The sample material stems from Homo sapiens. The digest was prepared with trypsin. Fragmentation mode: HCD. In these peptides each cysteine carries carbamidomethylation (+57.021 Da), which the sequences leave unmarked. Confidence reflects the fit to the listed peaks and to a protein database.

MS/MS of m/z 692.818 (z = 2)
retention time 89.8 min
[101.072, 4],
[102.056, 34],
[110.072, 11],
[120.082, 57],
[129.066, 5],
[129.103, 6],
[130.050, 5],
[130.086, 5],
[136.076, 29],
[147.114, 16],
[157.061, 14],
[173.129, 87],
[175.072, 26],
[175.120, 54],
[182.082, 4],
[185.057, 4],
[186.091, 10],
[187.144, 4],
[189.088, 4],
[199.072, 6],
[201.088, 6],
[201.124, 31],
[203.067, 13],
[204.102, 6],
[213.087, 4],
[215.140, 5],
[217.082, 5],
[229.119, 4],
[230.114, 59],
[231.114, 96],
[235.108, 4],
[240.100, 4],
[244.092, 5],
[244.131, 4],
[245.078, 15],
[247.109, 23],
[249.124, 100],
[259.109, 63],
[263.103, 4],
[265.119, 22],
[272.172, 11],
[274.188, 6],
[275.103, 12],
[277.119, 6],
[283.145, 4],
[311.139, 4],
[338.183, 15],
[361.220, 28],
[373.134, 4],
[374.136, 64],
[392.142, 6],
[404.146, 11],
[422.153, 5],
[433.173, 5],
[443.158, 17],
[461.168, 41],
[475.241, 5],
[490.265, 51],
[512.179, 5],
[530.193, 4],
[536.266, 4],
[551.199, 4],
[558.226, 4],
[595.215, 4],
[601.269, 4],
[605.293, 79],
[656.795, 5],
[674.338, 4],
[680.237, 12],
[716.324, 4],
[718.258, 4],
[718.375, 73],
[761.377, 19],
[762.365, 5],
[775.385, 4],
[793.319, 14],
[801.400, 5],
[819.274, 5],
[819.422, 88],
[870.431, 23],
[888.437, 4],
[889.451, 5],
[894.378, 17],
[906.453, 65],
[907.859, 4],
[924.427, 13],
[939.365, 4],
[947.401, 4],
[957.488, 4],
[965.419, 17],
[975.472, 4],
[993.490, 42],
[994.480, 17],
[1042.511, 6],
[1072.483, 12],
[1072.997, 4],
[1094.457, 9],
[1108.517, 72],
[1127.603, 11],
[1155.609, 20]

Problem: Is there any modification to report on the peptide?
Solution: Yep: deamidation on N8.

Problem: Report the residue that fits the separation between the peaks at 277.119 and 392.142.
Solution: Here the gap is 115.023, a match for aspartate (D) with its residue mass of 115.027.

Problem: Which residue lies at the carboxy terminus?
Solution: R, that is, arginine.

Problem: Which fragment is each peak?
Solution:
m/z 175.120: y1 +R
m/z 274.188: y2 +V
m/z 361.220: y3 +S
m/z 490.265: y4 +E
m/z 605.293: y5 +N[Deamidated]
m/z 718.375: y6 +L
m/z 819.422: y7 +T
m/z 906.453: y8 +S
m/z 993.490: y9 +S
m/z 1108.517: y10 +D
m/z 277.119: b2 +EF
m/z 392.142: b3 +D
m/z 801.400: y7-H2O
m/z 888.437: y8-H2O
m/z 975.472: y9-H2O
m/z 259.109: b2-H2O
m/z 374.136: b3-H2O
m/z 461.168: b4-H2O
m/z 102.056: a1
m/z 249.124: a2
m/z 157.061: int SS-H2O
m/z 175.072: int SS
m/z 185.057: int DS-H2O
m/z 187.144: int TL-CO
m/z 189.088: int ST
m/z 199.072: int ES-H2O
m/z 201.124: int LN[Deamidated]-CO
m/z 203.067: int DS
m/z 215.140: int TL
m/z 217.082: int ES
m/z 229.119: int LN[Deamidated]
m/z 235.108: int FD-CO
m/z 245.078: int N[Deamidated]E
m/z 263.103: int FD
m/z 120.082: Imm-F

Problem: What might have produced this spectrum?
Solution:
1) EFDSSTLN[Deamidated]ESVR (0.99)